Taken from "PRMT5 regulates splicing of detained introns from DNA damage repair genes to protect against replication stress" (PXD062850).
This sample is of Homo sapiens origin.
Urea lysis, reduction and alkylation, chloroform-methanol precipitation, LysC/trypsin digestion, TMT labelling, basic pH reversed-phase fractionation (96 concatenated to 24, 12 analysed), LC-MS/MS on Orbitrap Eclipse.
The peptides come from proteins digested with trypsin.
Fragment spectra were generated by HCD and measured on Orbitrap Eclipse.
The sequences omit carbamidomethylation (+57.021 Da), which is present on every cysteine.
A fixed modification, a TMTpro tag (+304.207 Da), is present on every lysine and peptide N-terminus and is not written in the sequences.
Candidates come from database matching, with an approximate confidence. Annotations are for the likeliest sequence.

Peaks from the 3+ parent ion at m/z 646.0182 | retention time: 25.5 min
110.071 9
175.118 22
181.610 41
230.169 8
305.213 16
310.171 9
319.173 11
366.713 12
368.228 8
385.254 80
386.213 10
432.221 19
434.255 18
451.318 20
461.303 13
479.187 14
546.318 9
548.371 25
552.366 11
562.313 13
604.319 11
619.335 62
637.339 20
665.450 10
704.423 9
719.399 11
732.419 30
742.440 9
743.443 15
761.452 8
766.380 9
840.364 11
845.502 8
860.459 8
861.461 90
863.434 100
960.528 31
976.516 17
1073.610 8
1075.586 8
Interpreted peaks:
175.118  y1 +R
385.254  y3 +PI
637.339  y5 +HD
319.173  y5^2
766.380  y6 +E
863.434  y7 +P
432.221  y7^2
976.516  y8 +L
1075.586  y9 +V
434.255  b1 +E
562.313  b2 +Q
619.335  b3 +G
732.419  b4 +L
861.461  b5 +E
960.528  b6 +V
1073.610  b7 +L
368.228  y3-17
310.171  y5-18^2
704.423  a4
479.187  internal PEHD
110.071  immonium H
305.213  tag ion
Best match: EQGLEVLPEHDPIR, probability 99%
Mods: only the fixed ones; Monoisotopic mass: 1935.0386 Da; Precursor error: -3.0 ppm; Matched intensity: 72%; Bond coverage: 11 of 13; Protein match: Probable JmjC domain-containing histone demethylation protein 2C (JMJD1C, Q15652); Species: Homo sapiens; Observed mass: 1935.033 Da; Order not fixed by the main ion series: H10-D11, P12-I13